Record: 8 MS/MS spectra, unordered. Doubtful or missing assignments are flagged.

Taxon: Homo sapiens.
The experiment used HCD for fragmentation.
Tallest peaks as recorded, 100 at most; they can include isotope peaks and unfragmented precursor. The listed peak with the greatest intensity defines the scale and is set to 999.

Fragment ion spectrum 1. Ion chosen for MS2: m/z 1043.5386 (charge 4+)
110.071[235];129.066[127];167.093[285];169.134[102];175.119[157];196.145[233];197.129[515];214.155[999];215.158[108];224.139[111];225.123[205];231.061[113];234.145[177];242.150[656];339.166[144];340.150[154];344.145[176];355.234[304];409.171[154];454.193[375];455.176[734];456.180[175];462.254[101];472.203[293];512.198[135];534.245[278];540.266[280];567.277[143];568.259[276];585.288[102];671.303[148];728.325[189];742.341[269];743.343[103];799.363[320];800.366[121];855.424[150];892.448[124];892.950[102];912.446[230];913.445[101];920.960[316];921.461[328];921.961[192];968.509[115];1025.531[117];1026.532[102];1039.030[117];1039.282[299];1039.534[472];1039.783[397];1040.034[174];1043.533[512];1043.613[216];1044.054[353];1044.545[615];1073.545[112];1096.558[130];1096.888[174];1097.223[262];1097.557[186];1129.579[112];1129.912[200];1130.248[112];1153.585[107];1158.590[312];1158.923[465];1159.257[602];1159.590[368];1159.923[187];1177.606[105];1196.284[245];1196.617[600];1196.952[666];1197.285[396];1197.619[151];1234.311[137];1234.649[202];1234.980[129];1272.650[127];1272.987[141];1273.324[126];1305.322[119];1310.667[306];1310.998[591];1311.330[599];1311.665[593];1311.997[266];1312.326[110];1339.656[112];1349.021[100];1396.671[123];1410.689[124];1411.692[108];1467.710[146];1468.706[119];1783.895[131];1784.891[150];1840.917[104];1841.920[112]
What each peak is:
214.155	a_2
455.176	b_4-NH3
1196.952	y_32 3+ iso2
242.150	b_2
1159.257	y_31 3+ iso2
1196.617	y_32 3+ iso1
1311.330	y_35 3+ iso2
1311.665	y_35 3+ iso3
1310.998	y_35 3+ iso1
1043.533	prec 4+
1039.534	prec-NH3 4+ iso1
1158.923	y_31 3+ iso1
1039.783	prec-NH3 4+ iso2
1197.285	y_32 3+ iso3
454.193	b_4-H2O
1159.590	y_31 3+ iso3
921.461	y_16 2+ iso1
799.363	y_7
920.960	y_16 2+
1158.590	y_31 3+
1310.667	y_35 3+
1039.282	prec-NH3 4+
472.203	b_4
568.259	b_5-NH3
1097.223	y_29 3+ iso2
1196.284	y_32 3+
110.071	immonium H
912.446	y_8
225.123	b_2-NH3
1129.912	y_30 3+ iso1
921.961	y_16 2+ iso2
728.325	y_6
1097.557	y_29 3+ iso3
344.145	int(IDD)
456.180	b_4-NH3 iso1
1096.888	y_29 3+ iso1
1040.034	prec-NH3 4+ iso3
340.150	b_3-NH3
1467.710	y_13
339.166	b_3-H2O
567.277	b_5-H2O
1096.558	y_29 3+
1396.671	y_12
800.366	y_7 iso1
1468.706	y_13 iso1
1039.030	prec-H2O 4+
1025.531	y_9
968.509	b_26 3+
231.061	int(DD)
1841.920	y_16 iso1
1130.248	y_30 3+ iso2
1129.579	y_30 3+
224.139	b_2-H2O
215.158	a_2 iso1
1840.917	y_16
585.288	b_5
1026.532	y_9 iso1
913.445	y_8 iso1
Best candidate: QIDDILSVASVRPAVLQVEC[+57.0215]HPYLAQNELIAHC[+57.0215]QARG
Match probability: 99%
Chemical formula: C180H292N54O56S2
Explained intensity: 68%
From protein: Aldo-keto reductase family 1 member A1 (AKR1A1, P14550)
Precursor neutral mass: 4170.125 Da

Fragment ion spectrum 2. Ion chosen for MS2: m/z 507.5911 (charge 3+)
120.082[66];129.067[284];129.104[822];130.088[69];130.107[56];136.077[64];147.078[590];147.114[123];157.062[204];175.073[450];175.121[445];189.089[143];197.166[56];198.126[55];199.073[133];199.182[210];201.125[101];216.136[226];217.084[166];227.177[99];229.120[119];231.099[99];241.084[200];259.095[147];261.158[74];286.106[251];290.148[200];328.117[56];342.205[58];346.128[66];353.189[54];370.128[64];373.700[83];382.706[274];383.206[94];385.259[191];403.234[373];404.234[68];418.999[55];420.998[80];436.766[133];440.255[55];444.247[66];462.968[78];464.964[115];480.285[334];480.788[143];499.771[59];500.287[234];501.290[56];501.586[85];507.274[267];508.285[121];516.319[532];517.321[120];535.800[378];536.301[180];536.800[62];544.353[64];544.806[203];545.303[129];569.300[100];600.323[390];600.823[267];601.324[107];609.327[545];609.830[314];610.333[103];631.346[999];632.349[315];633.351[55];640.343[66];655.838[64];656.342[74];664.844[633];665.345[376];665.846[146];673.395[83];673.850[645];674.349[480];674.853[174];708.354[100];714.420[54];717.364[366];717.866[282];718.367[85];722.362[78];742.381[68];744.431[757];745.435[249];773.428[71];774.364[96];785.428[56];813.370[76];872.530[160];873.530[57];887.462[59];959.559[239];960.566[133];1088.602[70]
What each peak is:
631.346	y_5
744.431	y_6
673.850	y_11 2+
664.844	y_11-H2O 2+
147.078	a_2
609.327	y_10 2+
516.319	y_4
674.349	y_11 2+ iso1
175.073	b_2
175.121	y_1
600.323	y_10-H2O 2+
535.800	y_9-H2O 2+
665.345	y_11-H2O 2+ iso1
403.234	y_3
717.364	y_12 2+
480.285	y_8 2+
632.349	y_5 iso1
609.830	y_10 2+ iso1
717.866	y_12 2+ iso1
600.823	y_10-H2O 2+ iso1
286.106	b_3-H2O
745.435	y_6 iso1
959.559	y_8
216.136	int(SK)
199.182	int(LL-CO)
157.062	b_2-H2O
544.806	y_9 2+
241.084	int(EE-H2O)
290.148	y_2
536.301	y_9-H2O 2+ iso1
674.853	y_11 2+ iso2
217.084	int(SE)
872.530	y_7
259.095	int(EE)
665.846	y_11-H2O 2+ iso2
189.089	int(SE-CO)
480.788	y_8 2+ iso1
436.766	y_7 2+
960.566	y_8 iso1
199.073	int(SE-H2O)
545.303	y_9 2+ iso1
517.321	y_4 iso1
229.120	int(ID)
601.324	y_10-H2O 2+ iso2
610.333	y_10 2+ iso2
201.125	int(ID-CO)
708.354	y_12-H2O 2+
231.099	int(EE-CO)
227.177	int(LL)
718.367	y_12 2+ iso2
501.586	prec-H2O 3+
1088.602	y_9
404.234	y_3 iso1
444.247	int(SKID)
346.128	int(SEE)
536.800	y_9-H2O 2+ iso2
342.205	int(IDL)
873.530	y_7 iso1
328.117	int(SEE-H2O)
198.126	int(SK-H2O)
633.351	y_5 iso2
Best candidate: SSEEESKIDLLDR
Match probability: 99%
Chemical formula: C62H105N17O27
Explained intensity: 77%
From protein: Tyrosine--tRNA ligase, cytoplasmic (YARS1, P54577)
Precursor neutral mass: 1519.751 Da

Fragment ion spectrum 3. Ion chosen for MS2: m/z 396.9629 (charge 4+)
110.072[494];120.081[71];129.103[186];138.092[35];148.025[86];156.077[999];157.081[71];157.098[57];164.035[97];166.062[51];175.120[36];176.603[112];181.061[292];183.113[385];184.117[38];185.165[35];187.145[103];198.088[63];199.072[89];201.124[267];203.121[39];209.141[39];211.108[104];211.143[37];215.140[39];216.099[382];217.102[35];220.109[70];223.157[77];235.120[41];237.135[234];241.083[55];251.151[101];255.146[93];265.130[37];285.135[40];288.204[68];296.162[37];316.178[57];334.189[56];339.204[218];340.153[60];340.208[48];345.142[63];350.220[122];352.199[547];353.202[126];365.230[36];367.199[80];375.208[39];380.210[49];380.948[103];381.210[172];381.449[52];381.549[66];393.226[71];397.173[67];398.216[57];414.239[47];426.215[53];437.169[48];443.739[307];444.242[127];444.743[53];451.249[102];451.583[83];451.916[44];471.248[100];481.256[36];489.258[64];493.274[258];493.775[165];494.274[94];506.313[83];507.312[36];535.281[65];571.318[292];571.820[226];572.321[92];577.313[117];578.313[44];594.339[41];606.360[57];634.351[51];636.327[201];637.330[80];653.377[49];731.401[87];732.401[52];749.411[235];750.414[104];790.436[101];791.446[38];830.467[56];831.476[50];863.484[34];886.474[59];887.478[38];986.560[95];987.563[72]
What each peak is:
156.077	y_1
352.199	y_3
110.072	immonium H
216.099	b_2
443.739	y_7 2+
571.318	y_10 2+
493.274	y_8 2+
749.411	y_6
237.135	y_2-H2O
571.820	y_10 2+ iso1
636.327	y_5
129.103	int(VG-CO)
493.775	y_8 2+ iso1
444.242	y_7 2+ iso1
353.202	y_3 iso1
350.220	int(VHI)
176.603	y_3 2+
750.414	y_6 iso1
251.151	int(HI)
471.248	y_4-H2O
494.274	y_8 2+ iso2
255.146	y_2
572.321	y_10 2+ iso2
199.072	b_2-NH3
637.330	y_5 iso1
223.157	int(HI-CO)
120.081	immonium F
393.226	int(GVVH)
157.081	y_1 iso1
535.281	int(HIFH)
489.258	y_4
198.088	b_2-H2O
345.142	b_3
886.474	y_7
157.098	int(VG)
334.189	y_3-H2O
444.743	y_7 2+ iso2
414.239	y_11 3+
235.120	int(HP)
285.135	int(FH)
375.208	y_6 2+
887.478	y_7 iso1
296.162	y_7 3+
481.256	int(FHPV)
217.102	b_2 iso1
Best candidate: SQEVGVVHIFHPVH
Match probability: 99%
Chemical formula: C73H109N21O19
Explained intensity: 61%
From protein: Chondroitin sulfate synthase 3 (CHSY3, Q70JA7)
Precursor neutral mass: 1583.822 Da

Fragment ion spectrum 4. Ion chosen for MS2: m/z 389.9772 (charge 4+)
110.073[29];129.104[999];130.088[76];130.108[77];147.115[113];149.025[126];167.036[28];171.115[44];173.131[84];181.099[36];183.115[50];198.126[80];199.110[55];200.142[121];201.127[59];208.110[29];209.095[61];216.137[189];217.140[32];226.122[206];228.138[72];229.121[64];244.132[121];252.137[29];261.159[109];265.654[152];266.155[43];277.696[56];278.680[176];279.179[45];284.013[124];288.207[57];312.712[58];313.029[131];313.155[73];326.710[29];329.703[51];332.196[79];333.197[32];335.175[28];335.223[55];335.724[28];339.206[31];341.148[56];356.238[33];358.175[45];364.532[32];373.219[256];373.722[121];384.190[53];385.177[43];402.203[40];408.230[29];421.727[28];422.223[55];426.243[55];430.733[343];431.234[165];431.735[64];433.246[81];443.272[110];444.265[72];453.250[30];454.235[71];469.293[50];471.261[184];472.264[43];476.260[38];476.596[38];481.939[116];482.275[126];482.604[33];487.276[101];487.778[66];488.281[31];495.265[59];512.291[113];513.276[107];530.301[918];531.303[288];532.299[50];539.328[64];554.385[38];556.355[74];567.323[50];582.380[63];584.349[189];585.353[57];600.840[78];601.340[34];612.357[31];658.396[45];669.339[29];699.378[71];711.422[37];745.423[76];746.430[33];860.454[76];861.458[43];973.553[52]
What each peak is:
129.104	y_1-H2O
530.301	y_5
430.733	y_8 2+
531.303	y_5 iso1
373.219	y_7 2+
431.234	y_8 2+ iso1
265.654	y_5 2+
373.722	y_7 2+ iso1
244.132	y_2-NH3
147.115	y_1
512.291	y_5-H2O
261.159	y_2
513.276	y_5-NH3
487.276	y_9 2+
433.246	y_4
332.196	y_3
600.840	y_11 2+
130.108	y_1-H2O iso1
130.088	y_1-NH3
745.423	y_7
860.454	y_8
487.778	y_9 2+ iso1
431.735	y_8 2+ iso2
422.223	y_8-NH3 2+
384.190	int(PTAN)
973.553	y_9
329.703	y_6 2+
658.396	y_6
861.458	y_8 iso1
266.155	y_5 2+ iso1
601.340	y_11 2+ iso1
746.430	y_7 iso1
333.197	y_3 iso1
488.281	y_9 2+ iso2
421.727	y_8-H2O 2+
Best candidate: VKKNILDSKPTANK with an M+1 precursor
Match probability: 65%
Also possible: VKKN[+0.9840]ILDSKPTANK 25%
From protein: Coronin-1C (CORO1C, Q9ULV4)
Precursor neutral mass: 1555.880 Da (M+1 peak)

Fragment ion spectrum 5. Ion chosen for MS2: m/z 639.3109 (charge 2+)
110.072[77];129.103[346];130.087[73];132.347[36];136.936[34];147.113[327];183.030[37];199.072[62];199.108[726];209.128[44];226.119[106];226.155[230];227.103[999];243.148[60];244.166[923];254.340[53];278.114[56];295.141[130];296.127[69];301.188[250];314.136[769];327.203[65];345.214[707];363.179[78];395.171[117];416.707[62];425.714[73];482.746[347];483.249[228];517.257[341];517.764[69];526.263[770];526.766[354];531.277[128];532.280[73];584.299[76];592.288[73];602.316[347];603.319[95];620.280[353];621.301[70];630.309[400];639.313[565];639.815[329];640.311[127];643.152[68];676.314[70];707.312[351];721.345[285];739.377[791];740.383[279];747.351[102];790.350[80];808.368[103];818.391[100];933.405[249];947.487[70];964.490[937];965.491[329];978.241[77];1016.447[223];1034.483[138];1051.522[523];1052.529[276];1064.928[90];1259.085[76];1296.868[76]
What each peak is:
227.103	b_2
964.490	y_9
244.166	y_2
739.377	y_7
526.263	y_10 2+
314.136	b_3
199.108	a_2
345.214	y_3
639.313	prec 2+
1051.522	y_10
630.309	prec-H2O 2+
526.766	y_10 2+ iso1
620.280	int(PQHAAD)
482.746	y_9 2+
602.316	y_6
129.103	y_1-H2O
517.257	y_10-H2O 2+
639.815	prec 2+ iso1
965.491	y_9 iso1
147.113	y_1
740.383	y_7 iso1
1052.529	y_10 iso1
933.405	b_9
226.155	y_2-H2O
483.249	y_9 2+ iso1
1016.447	b_10-H2O
1034.483	y_10-NH3
531.277	y_5
640.311	prec 2+ iso2
395.171	int(HAAD)
226.119	int(PQ)
747.351	b_7
818.391	b_8
603.319	y_6 iso1
363.179	int(PQH)
110.072	immonium H
584.299	y_6-H2O
532.280	y_5 iso1
425.714	y_8-NH3 2+
130.087	y_1-NH3
676.314	b_6
296.127	b_3-H2O
327.203	y_3-H2O
Best candidate: PESPQHAADTPK
Match probability: 99%
Chemical formula: C54H84N16O20
Explained intensity: 86%
From protein: Probable splicing factor YJU2B (YJU2B, P13994)
Precursor neutral mass: 1276.607 Da

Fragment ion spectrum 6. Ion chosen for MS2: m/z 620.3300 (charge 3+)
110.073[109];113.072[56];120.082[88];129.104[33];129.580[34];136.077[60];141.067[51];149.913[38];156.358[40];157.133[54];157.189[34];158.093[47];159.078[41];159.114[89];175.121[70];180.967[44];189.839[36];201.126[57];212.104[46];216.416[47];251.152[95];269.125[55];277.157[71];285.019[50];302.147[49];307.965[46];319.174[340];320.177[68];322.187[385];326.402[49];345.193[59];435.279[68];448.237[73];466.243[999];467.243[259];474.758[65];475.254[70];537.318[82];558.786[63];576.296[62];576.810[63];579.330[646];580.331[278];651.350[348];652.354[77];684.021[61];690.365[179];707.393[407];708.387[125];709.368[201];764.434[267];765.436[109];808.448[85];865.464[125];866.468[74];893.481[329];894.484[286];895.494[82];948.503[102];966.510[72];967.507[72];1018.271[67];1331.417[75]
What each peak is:
466.243	y_4
579.330	y_5
707.393	y_6
322.187	b_3
651.350	b_6
319.174	y_3
893.481	b_8
894.484	b_8 iso1
580.331	y_5 iso1
764.434	b_7
467.243	y_4 iso1
690.365	y_6-NH3
865.464	y_8
110.073	immonium H
765.436	b_7 iso1
948.503	y_9-H2O
251.152	int(LH)
120.082	immonium F
808.448	y_7
895.494	b_8 iso2
652.354	b_6 iso1
866.468	y_8 iso1
448.237	y_4-H2O
966.510	y_9
967.507	y_9 iso1
175.121	y_1
435.279	b_4
320.177	y_3 iso1
474.758	y_9-H2O 2+
576.810	b_11 2+
345.193	y_6-H2O 2+
157.133	a_2
141.067	int(TG-H2O)
302.147	y_3-NH3
158.093	y_1-NH3
159.078	int(TG)
Best candidate: ALHLTDLETGTQLFSGR
Match probability: 99%
Chemical formula: C81H131N23O27
Explained intensity: 79%
From protein: WD repeat-containing protein 25 (WDR25, Q64LD2)
Precursor neutral mass: 1857.968 Da

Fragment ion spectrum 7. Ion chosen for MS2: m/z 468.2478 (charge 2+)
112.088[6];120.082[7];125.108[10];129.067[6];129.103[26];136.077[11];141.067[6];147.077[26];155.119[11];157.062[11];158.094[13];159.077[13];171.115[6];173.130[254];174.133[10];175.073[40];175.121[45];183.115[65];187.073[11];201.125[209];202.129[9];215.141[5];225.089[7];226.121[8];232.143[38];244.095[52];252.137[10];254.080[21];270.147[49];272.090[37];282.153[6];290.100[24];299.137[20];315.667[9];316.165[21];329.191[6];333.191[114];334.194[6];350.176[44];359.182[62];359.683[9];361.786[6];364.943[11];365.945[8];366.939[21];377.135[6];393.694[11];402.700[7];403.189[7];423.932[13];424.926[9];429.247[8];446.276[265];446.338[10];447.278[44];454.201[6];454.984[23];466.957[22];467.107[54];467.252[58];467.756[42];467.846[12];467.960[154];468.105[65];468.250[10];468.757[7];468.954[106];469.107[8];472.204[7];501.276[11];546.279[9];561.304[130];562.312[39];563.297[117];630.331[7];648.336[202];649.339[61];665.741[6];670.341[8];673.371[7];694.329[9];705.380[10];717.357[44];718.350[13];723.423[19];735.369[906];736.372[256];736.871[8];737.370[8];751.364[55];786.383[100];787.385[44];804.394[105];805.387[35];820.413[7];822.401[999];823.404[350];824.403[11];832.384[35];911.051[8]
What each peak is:
822.401	y_8
735.369	y_7
823.404	y_8 iso1
446.276	y_4
736.372	y_7 iso1
173.130	a_2
201.125	b_2
648.336	y_6
561.304	y_5
333.191	y_3
804.394	y_8-H2O
183.115	b_2-H2O
359.182	y_7-H2O 2+
649.339	y_6 iso1
270.147	b_3-H2O
175.121	y_1
717.357	y_7-H2O
447.278	y_4 iso1
175.073	int(SS)
562.312	y_5 iso1
232.143	y_2
272.090	int(SSD-H2O)
147.077	int(SS-CO)
290.100	int(SSD)
316.165	y_3-NH3
158.094	y_1-NH3
159.077	int(TG)
824.403	y_8 iso2
157.062	int(SS-H2O)
174.133	a_2 iso1
468.250	prec 2+
359.683	y_7-H2O 2+ iso1
202.129	b_2 iso1
315.667	y_6-H2O 2+
737.370	y_7 iso2
429.247	y_4-NH3
472.204	b_5-H2O
630.331	y_6-H2O
403.189	y_8-NH3 2+
402.700	y_8-H2O 2+
377.135	int(SSSD)
334.194	y_3 iso1
141.067	int(TG-H2O)
112.088	immonium R-NH3
215.141	int(LT)
Best candidate: ISSSDLTGR
Match probability: 99%
Chemical formula: C37H66N12O16
Explained intensity: 76%
From protein: Casein kinase I isoform delta (CSNK1D, P48730)
Precursor neutral mass: 934.481 Da

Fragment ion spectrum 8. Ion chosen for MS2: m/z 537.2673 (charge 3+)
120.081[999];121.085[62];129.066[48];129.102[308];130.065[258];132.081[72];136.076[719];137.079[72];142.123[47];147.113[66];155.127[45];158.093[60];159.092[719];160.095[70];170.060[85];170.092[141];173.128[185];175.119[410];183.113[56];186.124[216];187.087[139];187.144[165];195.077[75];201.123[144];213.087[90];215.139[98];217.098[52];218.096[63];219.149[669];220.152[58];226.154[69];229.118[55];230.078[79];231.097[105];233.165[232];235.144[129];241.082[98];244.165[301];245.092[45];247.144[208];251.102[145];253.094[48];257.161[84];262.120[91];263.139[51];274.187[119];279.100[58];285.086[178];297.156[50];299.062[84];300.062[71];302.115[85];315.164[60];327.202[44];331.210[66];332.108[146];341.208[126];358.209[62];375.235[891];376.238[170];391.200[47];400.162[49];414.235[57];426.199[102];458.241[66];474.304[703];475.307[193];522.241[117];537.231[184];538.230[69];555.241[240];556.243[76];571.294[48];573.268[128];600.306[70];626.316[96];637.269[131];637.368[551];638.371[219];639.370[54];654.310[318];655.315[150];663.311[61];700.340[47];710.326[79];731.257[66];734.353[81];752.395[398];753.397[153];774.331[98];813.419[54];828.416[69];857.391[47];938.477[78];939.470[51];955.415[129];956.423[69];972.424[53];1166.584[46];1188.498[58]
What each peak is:
375.235	y_3
159.092	immonium W
136.076	immonium Y
474.304	y_4
637.368	y_5
175.119	y_1
752.395	y_6
654.310	b_6-H2O
555.241	b_5-H2O
638.371	y_5 iso1
186.124	int(GK)
475.307	y_4 iso1
173.128	int(VT-CO)
376.238	y_3 iso1
753.397	y_6 iso1
655.315	b_6-H2O iso1
251.102	int(DY-CO)
201.123	int(VT)
235.144	int(YV-CO)
955.415	b_8-H2O
274.187	y_2
231.097	a_2
426.199	b_4-H2O
241.082	b_2-H2O
302.115	int(WD)
257.161	y_2-NH3
938.477	y_7
556.243	b_5-H2O iso1
137.079	immonium Y iso1
160.095	immonium W iso1
956.423	b_8-H2O iso1
358.209	y_3-NH3
315.164	int(EGK)
158.093	y_1-NH3
279.100	int(DY)
414.235	int(GKEV)
183.113	int(VT-H2O)
229.118	int(EV)
639.370	y_5 iso2
263.139	int(YV)
297.156	int(EGK-H2O)
1166.584	y_9
Best candidate: EEGKEVWDYVTVR
Match probability: 99%
Chemical formula: C72H108N18O24
Explained intensity: 54%
From protein: Retinoid-inducible serine carboxypeptidase (SCPEP1, Q9HB40)
Precursor neutral mass: 1608.780 Da